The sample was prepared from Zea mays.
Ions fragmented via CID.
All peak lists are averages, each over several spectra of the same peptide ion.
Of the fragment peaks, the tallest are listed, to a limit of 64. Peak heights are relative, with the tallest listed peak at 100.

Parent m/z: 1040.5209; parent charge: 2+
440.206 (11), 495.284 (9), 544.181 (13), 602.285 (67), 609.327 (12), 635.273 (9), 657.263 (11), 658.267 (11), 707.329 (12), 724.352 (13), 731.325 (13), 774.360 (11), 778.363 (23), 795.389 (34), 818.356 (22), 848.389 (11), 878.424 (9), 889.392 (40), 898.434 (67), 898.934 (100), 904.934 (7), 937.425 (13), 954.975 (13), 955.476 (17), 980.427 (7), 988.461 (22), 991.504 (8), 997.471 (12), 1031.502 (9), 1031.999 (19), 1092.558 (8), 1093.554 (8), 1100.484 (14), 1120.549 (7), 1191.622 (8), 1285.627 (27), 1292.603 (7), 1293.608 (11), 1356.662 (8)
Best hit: GNLPLNDAPTVVASEPWDGK
Confidence: confident
Backbone bonds with an ion: 11 of 19 | Residues whose order the peaks leave open: G1-N2, P4-L5, P9-V11, P16-K20
Assignments:
440.206 11 internal PLND
495.284 9 b5
544.181 13 ?
602.285 67 y5
609.327 12 b6
635.273 9 ?
657.263 11 ?
658.267 11 ?
707.329 12 b7-NH3
724.352 13 b7
731.325 13 y6
774.360 11 ?
778.363 23 b8-NH3
795.389 34 b8
818.356 22 y7
848.389 11 ?
878.424 9 ?
889.392 40 y8
898.434 67 y17(2+)
898.934 100 y17(2+)+i
904.934 7 ?
937.425 13 ?
954.975 13 y18(2+)
955.476 17 y18(2+)+i
980.427 7 ?
988.461 22 y9
991.504 8 ?
997.471 12 ?
1031.502 9 precursor-H2O(2+)
1031.999 19 precursor-NH3(2+)
1092.558 8 b11
1093.554 8 b11+i
1100.484 14 ?
1120.549 7 ?
1191.622 8 b12
1285.627 27 y12
1292.603 7 ?
1293.608 11 ?
1356.662 8 y13